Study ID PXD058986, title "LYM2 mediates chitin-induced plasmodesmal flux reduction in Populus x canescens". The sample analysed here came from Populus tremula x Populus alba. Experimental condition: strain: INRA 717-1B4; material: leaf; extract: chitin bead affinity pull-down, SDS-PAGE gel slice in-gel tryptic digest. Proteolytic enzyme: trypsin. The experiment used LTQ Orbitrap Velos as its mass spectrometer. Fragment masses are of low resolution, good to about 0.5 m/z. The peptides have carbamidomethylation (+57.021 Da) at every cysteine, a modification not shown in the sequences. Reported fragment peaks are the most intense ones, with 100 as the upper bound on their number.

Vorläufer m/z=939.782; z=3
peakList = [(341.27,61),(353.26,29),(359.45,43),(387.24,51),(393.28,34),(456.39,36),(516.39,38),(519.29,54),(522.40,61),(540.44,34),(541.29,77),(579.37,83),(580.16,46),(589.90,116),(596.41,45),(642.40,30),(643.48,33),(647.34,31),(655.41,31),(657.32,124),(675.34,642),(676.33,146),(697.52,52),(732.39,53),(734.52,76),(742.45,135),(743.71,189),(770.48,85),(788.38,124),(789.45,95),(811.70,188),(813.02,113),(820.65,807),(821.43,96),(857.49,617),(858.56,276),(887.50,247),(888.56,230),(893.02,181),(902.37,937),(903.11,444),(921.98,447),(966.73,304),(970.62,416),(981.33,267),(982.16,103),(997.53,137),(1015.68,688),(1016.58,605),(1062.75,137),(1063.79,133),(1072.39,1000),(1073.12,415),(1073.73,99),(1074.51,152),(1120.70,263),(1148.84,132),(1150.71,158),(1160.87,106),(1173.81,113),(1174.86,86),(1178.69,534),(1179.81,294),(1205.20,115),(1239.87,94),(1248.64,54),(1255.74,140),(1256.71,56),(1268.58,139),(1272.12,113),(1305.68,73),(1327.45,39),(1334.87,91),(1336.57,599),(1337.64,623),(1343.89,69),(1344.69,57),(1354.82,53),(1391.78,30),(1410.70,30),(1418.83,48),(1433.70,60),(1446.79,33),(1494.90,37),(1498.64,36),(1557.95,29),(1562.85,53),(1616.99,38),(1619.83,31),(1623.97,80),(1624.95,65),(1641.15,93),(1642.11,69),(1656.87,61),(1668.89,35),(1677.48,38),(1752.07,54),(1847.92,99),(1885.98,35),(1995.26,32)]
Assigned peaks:
  393.28 y3
  522.40 y4
  579.37 y5
  742.45 y6
  857.49 y7
  970.62 y8
  1255.74 y11
  743.71 y13²⁺
  820.65 y15²⁺
  902.37 y16²⁺
  1072.39 y19²⁺
  519.29 b5
  675.34 b7
  788.38 b8
  887.50 b9
  1178.69 b11
  589.90 b11²⁺
  1433.70 b14
  1562.85 b15
  1619.83 b16
  1847.92 b18
  981.33 b19²⁺
  1148.84 b22²⁺
  1336.57 b25²⁺
  734.52 y13-H2O²⁺
  811.70 y15-H2O²⁺
  893.02 y16-H2O²⁺
  341.27 b4-H2O
  657.32 b7-H2O
  770.48 b8-H2O
  997.53 b10-H2O
  647.34 a7
  1015.68 y18²⁺ or b10
  676.33 b7 iso1
  858.56 y7 iso1
  1179.81 b11 iso1
  1256.71 y11 iso1
Best candidate: SGDVCGVLVQYPGTEGEVLDYGEFVK - 0.99
Elemental formula: C125H189N29O43S; Calculated monoisotopic mass: 2816.3215 Da; Share of listed intensity explained: 58%; Bonds covered: 17 of 25; Protein match: Glycine cleavage system P protein (D5086_0000191420, A0A4U5PQW8); Residues: 297-322; Measured neutral mass: 2816.324 Da